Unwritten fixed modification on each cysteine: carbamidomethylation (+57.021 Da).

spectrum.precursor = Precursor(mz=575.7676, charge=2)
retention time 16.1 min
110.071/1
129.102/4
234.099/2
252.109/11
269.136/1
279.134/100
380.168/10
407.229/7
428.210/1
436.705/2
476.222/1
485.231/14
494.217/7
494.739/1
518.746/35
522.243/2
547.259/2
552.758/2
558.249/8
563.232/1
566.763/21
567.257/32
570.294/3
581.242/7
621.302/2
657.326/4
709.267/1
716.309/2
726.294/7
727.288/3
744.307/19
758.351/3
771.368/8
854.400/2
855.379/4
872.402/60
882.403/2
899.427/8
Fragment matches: y2 +PY 279.134 | y3 +K 407.229 | y4 +Y 570.294 | y5 +S 657.326 | y6 +N 771.368 | y7 +Q 899.427 | y8(2+) +H 518.746 | y9(2+) +G 547.259 | b3 +GGH 252.109 | b4 +Q 380.168 | b5 +N 494.217 | b6 +S 581.242 | b7 +Y 744.307 | b8 +K 872.402 | b8(2+) 436.705 | b9(2+) +P 485.231 | y7-NH3 882.403 | b3-H2O 234.099 | b6-H2O 563.232 | b7-H2O 726.294 | b8-H2O 854.400 | b8-NH3 855.379 | b9-H2O(2+) 476.222 | a7 716.309 | p-H2O(2+) 566.763 | p-NH3(2+) 567.257 | H immonium 110.071
Proposed peptide: GGHQNSYKPY (prob. 99%)
Calculated mass: 1149.5203 Da; Share of listed intensity explained: 93%; Bond coverage: 9 of 9; Observed mass: 1149.521 Da; Residues whose order the peaks leave open: none

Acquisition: Recorded for this sample: run type: standard. The method of fragmentation was HCD. The sample consists of synthetic peptides.